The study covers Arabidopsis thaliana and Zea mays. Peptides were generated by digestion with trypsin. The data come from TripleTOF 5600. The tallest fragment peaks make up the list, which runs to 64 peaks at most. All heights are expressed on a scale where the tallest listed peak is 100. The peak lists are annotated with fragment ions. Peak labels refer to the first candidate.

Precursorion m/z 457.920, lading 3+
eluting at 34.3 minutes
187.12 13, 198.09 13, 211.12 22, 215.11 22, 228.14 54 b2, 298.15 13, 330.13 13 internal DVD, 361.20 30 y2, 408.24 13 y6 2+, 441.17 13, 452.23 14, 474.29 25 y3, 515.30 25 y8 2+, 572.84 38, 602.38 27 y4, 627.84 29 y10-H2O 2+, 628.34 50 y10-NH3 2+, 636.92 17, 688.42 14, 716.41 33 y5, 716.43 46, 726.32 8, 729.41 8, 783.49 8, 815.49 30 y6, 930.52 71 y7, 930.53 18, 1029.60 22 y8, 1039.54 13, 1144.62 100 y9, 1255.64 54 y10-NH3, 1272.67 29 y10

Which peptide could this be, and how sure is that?
VQDVDVNKLWR (prob. 0.99)

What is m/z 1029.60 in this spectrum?
The peak at m/z 1029.60 is the ion y8, which here means the last 8 residues (VDVNKLWR), charge 1+.

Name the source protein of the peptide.
O-fucosyltransferase family protein (At1g04910_7, A0A3L6F5A8, Zea mays), residues 49 to 59; it is shared, with other genes numbering 1.